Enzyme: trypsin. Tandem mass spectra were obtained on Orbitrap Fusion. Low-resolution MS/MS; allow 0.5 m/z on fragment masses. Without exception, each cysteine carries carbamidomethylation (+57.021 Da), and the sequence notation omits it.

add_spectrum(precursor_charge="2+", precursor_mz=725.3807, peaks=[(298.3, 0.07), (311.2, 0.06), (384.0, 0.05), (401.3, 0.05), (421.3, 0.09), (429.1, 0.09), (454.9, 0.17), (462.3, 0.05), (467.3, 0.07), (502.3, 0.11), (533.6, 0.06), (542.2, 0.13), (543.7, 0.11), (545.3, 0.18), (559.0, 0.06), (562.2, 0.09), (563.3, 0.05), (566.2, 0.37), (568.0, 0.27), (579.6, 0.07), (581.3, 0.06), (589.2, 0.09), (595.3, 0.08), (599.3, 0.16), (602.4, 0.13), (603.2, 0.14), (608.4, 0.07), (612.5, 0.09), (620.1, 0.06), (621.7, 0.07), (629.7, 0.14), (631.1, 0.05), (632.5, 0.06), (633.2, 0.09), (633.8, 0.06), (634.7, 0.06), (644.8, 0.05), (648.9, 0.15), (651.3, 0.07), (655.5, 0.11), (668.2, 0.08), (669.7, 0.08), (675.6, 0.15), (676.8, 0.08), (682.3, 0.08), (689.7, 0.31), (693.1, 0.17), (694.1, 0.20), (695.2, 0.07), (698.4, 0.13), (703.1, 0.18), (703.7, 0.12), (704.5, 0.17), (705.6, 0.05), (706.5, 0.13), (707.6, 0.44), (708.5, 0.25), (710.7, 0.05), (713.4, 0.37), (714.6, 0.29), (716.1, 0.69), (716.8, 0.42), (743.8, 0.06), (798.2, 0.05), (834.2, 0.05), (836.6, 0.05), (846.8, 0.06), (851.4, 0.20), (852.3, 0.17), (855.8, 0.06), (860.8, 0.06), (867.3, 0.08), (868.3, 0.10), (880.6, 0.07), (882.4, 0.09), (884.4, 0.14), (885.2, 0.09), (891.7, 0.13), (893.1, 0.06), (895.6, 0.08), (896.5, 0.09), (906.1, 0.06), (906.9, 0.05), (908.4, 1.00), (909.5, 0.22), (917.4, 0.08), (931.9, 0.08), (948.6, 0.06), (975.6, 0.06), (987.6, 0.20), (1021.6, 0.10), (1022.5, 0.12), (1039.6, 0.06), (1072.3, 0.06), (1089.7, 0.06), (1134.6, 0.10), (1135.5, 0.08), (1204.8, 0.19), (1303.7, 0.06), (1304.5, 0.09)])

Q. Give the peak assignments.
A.
298.3 → b3-H2O
401.3 → a4
429.1 → b4
454.9 → y9++
502.3 → y5
542.2 → b5
568.0 → y11++
581.3 → b6-H2O
599.3 → b6
716.1 → precursor-H2O++
851.4 → y8
908.4 → y9
909.5 → y9 isotope
948.6 → b9
1021.6 → y10
1134.6 → y11
1135.5 → y11 isotope
1204.8 → b12
1303.7 → b13

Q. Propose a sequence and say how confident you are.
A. {"SPMLLGPHDAANVK": "firm"}

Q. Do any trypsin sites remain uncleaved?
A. Missed cleavages: none.

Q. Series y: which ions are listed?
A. y5, y8, y9, y10 and y11.

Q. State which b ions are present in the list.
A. b4, b5, b6, b9, b12 and b13.

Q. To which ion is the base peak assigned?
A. The ion observed at m/z 908.4 is y9. It represents the last 9 residues (GPHDAANVK), charge 1+.